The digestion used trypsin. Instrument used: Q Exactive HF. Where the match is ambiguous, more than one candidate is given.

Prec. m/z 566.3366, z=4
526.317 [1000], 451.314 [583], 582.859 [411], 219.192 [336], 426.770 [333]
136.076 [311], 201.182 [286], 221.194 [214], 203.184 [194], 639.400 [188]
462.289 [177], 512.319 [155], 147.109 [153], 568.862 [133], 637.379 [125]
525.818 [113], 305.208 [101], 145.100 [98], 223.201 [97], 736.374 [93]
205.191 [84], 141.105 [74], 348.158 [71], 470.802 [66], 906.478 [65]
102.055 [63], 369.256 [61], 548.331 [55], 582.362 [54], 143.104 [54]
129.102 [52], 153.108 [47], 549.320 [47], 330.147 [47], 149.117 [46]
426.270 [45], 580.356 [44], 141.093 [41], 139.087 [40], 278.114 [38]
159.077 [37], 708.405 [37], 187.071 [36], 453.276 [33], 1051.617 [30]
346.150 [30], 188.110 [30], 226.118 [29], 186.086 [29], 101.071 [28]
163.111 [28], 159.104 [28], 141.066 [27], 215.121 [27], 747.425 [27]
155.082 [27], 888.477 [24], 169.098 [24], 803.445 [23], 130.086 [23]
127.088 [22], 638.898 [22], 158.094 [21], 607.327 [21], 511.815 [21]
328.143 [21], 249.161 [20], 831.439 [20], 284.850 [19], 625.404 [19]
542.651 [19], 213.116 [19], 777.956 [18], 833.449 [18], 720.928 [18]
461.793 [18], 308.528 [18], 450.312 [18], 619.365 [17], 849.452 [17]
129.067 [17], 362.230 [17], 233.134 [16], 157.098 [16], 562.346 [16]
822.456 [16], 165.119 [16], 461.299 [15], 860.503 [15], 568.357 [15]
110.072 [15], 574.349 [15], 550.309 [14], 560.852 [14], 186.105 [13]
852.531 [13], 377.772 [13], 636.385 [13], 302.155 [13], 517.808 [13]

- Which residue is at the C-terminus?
  Lysine, K.

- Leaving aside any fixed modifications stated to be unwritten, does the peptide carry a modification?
  Yes, list an iTRAQ 8-plex tag on the N-terminus, an iTRAQ 8-plex tag on K1 and an iTRAQ 8-plex tag on K12.

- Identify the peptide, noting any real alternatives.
  (itraq8)-K(itraq8)DAQILYNAGEK(itraq8), probability 99%

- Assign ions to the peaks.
  101.071: immonium Q
102.055: immonium E
136.076: immonium Y
186.086: internal NA
187.071: internal DA
278.114: internal YN
305.208: cleaved tag
369.256: b(1)^2
426.270: internal AQIL
426.770: b(2)^2
451.314: y(1)
462.289: b(3)^2
517.808: b(4)-17^2
526.317: b(4)^2
562.346: y(2)-18
574.349: b(5)-17^2
580.356: y(2)
582.859: b(5)^2
619.365: y(3)-18
637.379: y(3)
639.400: b(6)^2
708.405: y(4)
720.928: b(7)^2
777.956: b(8)^2
822.456: y(5)
852.531: b(2)
1051.617: b(4)

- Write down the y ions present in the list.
  y1, y2, y3, y4 and y5.

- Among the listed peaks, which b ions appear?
  b1, b2, b3, b4, b5, b6, b7 and b8.

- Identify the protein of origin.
  Annexin (ANXA3, A0A8C2NM08), residues 204 to 215.